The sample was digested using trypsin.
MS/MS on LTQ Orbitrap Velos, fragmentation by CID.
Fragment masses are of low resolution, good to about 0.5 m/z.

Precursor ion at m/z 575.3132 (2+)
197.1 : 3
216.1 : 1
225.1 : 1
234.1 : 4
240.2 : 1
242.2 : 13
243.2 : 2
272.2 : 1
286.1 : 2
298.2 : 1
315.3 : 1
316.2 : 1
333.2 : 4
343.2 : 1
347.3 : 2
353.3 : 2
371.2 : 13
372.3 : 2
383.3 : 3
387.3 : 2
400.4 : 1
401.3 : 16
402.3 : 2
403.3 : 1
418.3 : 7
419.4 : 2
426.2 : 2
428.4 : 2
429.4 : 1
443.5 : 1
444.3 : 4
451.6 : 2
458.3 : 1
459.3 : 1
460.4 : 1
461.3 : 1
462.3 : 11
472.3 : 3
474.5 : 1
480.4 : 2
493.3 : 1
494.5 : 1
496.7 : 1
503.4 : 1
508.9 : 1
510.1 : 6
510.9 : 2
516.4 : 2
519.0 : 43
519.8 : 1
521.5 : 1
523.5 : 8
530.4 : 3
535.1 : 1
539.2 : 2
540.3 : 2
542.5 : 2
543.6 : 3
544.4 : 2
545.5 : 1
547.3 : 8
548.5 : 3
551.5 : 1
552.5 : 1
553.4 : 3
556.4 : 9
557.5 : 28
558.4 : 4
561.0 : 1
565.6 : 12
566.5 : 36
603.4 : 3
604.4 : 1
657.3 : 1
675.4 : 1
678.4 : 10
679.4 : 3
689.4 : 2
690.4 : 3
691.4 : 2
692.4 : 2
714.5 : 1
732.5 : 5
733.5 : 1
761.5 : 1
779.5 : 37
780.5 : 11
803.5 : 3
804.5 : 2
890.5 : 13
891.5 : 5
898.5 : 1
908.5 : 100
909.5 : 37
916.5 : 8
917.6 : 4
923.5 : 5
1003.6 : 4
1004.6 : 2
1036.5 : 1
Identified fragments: 234.1 [y2 +SK] | 347.3 [y3 +I] | 418.3 [y4 +A] | 547.3 [y5 +E] | 678.4 [y6 +M] | 779.5 [y7 +T] | 908.5 [y8 +E] | 519.0 [y9++ +K] | 242.2 [b2 +LK] | 371.2 [b3 +E] | 472.3 [b4 +T] | 603.4 [b5 +M] | 732.5 [b6 +E] | 803.5 [b7 +A] | 916.5 [b8 +I] | 1003.6 [b9 +S] | 401.3 [y4-NH3] | 530.4 [y5-NH3] | 890.5 [y8-H2O] | 353.3 [b3-H2O] | 444.3 [a4] | 566.5 [prec-H2O++] | 372.3 [b3 M+1] | 402.3 [y4-NH3 M+1] | 419.4 [y4 M+1] | 604.4 [b5 M+1] | 679.4 [y6 M+1] | 733.5 [b6 M+1] | 780.5 [y7 M+1] | 909.5 [y8 M+1] | 917.6 [b8 M+1] | 1004.6 [b9 M+1]
Candidate sequences:
1) LKETMEAISK	99%
PTMs: none
Elemental formula: C49H88N12O17S
Calculated mass: 1148.6111 Da
Share of listed intensity explained: 69%
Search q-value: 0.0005
Neutral mass: 1148.612 Da